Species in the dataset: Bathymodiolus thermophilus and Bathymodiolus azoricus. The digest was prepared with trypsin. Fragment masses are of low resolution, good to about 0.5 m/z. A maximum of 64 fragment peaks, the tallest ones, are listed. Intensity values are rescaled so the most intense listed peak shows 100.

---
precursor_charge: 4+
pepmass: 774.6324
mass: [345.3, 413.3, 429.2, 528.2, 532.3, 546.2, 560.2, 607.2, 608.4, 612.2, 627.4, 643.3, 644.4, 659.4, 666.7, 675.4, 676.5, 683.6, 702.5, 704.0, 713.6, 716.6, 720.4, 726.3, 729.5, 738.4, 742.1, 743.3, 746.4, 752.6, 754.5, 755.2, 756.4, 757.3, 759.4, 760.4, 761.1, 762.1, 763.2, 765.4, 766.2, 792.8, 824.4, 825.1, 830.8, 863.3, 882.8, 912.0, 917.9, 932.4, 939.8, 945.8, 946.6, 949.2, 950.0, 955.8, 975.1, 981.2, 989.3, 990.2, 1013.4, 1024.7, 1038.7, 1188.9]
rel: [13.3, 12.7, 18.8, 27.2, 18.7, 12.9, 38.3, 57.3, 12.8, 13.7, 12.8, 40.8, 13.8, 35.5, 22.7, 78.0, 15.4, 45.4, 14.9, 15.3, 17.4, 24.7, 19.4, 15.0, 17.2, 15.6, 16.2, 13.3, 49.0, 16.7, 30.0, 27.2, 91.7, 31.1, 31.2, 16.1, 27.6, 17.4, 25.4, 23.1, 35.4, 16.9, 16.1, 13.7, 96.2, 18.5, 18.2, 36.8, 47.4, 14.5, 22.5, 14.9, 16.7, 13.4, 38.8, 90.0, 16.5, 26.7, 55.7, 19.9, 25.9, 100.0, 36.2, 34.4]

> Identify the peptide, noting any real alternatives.
DSKGDFIQNLNVDSDKTVVADNLDM[Oxidation]IGR
Confidence: 0.99

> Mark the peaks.
345.3 y3
560.2 b10 2+ or y10 2+
607.2 y5
608.4 y5 iso1
720.4 y6
763.2 b7
882.8 y16 2+
917.9 b25 3+
932.4 y17 2+ or y8-NH3
939.8 b17 2+
955.8 b26 3+
989.3 y18 2+ or b18 2+
1038.7 b19 2+
1188.9 b22 2+

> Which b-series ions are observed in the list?
b7, b17, b19, b22, b25 and b26.

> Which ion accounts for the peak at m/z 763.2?
The peak at m/z 763.2 is assigned to b7, which represents the first 7 residues (DSKGDFI), charge 1+.

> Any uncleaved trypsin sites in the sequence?
After K3 and K16; 2 in total.